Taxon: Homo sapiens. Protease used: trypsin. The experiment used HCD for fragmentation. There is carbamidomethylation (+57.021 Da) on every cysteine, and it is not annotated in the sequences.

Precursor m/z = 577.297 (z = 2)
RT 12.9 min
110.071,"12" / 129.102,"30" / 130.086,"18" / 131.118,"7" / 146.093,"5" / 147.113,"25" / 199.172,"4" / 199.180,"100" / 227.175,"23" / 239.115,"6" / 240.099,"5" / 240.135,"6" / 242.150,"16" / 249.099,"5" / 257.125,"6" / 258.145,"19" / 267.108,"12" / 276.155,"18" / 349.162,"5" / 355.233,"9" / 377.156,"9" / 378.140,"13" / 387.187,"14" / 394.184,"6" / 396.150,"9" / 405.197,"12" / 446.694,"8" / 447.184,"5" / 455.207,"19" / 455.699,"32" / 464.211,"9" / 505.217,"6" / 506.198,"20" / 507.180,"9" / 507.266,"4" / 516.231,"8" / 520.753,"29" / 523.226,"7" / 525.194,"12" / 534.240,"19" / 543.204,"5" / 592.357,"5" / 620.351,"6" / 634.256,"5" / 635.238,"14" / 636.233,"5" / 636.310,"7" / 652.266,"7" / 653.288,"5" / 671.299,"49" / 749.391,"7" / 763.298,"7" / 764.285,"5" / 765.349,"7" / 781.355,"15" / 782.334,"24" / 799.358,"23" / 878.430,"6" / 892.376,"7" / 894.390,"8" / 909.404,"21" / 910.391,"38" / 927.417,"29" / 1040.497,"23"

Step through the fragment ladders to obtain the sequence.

Precursor record: m/z 577.297 | charge 2+ | neutral mass 1152.579 Da.

Starting from water plus a proton (19.018), the y series reads from the C-terminus:
y1 147.113: +128.095 = K
y2 276.155: +129.042 = E
y3 405.197: +129.042 = E
y4 534.240: +129.043 = E
y5 671.299: +137.059 = H
y6 799.358: +128.059 = Q
y7 927.417: +128.059 = Q
y8 1040.497: +113.080 = L/I
Gap from the last y ion to MH+: 113.09 = L/I

b-ion series, N-terminus onward, starting at 1.007 (a proton):
b2 227.175: +226.168 = possibly L/I + L/I
b3 355.233: +128.058 = Q
b5 620.351: +265.118 = a gap, perhaps H + Q
b6 749.391: +129.040 = E
b7 878.430: +129.039 = E
From the last b ion up to MH+ less water: 257.15 = a gap, perhaps E + K, or R + T

The match is the peptide ILQQHEEEK. Its calculated mass is 1152.578 Da. These steps cannot tell L from I.

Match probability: 99%
Peak annotations: H immonium = 110.071, y1-18 = 129.102, y1-17 = 130.086, y1 = 147.113, a2 = 199.180, b2 = 227.175, int HE-28 = 239.115, int LQ = 242.150, int HE-18 = 249.099, int QQ = 257.125, y2-18 = 258.145, int HE = 267.108, y2 = 276.155, b3 = 355.233, int HEE-18 = 378.140, y3-18 = 387.187, int QQH = 394.184, int HEE = 396.150, y3 = 405.197, y7-18^2 = 455.207, y7-17^2 = 455.699, y7^2 = 464.211, int LQQH = 507.266, y4-18 = 516.231, y8^2 = 520.753, int QQHE = 523.226, int HEEE = 525.194, y4 = 534.240, a5 = 592.357, b5 = 620.351, y5-18 = 653.288, y5 = 671.299, b6 = 749.391, y6-17 = 782.334, y6 = 799.358, b7 = 878.430, y7-18 = 909.404, y7-17 = 910.391, y7 = 927.417, y8 = 1040.497